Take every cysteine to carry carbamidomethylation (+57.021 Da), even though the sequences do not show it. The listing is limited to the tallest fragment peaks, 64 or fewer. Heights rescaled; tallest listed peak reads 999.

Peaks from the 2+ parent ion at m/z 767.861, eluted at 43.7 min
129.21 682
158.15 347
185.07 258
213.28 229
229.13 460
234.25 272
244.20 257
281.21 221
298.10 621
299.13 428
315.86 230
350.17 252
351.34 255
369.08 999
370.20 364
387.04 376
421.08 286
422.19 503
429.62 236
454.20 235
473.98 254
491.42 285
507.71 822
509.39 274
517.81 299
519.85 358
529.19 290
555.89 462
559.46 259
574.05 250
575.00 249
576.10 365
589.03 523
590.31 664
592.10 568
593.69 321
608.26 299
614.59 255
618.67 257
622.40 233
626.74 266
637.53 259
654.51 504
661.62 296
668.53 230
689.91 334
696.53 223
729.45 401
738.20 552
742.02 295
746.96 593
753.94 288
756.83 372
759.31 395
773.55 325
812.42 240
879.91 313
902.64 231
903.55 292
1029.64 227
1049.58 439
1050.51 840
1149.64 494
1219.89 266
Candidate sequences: {"(+43.01)-NASAVFEHEATTSK": "90%"}
Calculated mass: 1533.7060 Da; Share of listed intensity explained: 16%; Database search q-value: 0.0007
Fragment annotation: {"234.25": "y2", "773.55": "y7", "902.64": "y8", "1049.58": "y9", "158.15": "b1", "229.13": "b2", "129.21": "y1-H2O", "298.10": "b3-H2O", "759.31": "precursor-H2O++"}

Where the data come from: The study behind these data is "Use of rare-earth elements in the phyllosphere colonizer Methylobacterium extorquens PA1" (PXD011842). This sample is of Methylorubrum extorquens PA1 origin. Conditions of this sample: strain: PA1; material: bacterial cells. Digestion protease: trypsin. Setup: Orbitrap Fusion, HCD. MS2 resolution: low (0.5 m/z tolerance).